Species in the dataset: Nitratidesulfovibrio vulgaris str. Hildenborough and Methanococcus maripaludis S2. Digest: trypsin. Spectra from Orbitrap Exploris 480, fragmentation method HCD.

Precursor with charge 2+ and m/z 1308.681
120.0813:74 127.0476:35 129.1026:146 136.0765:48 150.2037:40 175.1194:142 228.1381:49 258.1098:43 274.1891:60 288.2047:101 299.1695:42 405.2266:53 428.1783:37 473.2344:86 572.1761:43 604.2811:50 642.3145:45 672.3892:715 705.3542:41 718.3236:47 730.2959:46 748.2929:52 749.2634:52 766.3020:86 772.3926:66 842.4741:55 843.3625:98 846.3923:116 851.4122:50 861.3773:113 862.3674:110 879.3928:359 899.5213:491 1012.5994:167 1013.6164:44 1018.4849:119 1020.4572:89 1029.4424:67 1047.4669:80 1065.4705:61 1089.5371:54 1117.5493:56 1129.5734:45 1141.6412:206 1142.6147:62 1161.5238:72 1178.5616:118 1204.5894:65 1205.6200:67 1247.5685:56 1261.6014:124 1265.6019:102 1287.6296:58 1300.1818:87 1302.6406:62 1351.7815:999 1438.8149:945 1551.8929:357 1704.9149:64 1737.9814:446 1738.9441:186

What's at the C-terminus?
Arginine, written R.

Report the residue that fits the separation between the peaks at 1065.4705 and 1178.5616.
The two peaks differ by 113.0911; this matches leucine or isoleucine (L/I), residue mass 113.0841.

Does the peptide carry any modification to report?
Nope.

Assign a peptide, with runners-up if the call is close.
SSTMSTGNIWLSPIEIGGLPGLMVR
Assignment confidence: high, 99%

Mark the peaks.
- 175.12: y1
- 258.11: b3-H2O
- 274.19: y2
- 405.23: y3
- 672.39: y6
- 748.29: b8-H2O
- 766.30: b8
- 861.38: b9-H2O
- 862.37: b9-NH3
- 879.39: b9
- 899.52: y9
- 1012.60: y10
- 1047.47: b10-H2O
- 1065.47: b10
- 1141.64: y11
- 1161.52: b11-NH3
- 1178.56: b11
- 1247.57: b12-H2O
- 1265.60: b12
- 1300.18: precursor-NH3²⁺
- 1351.78: y13
- 1438.81: y14
- 1551.89: y15
- 1737.98: y16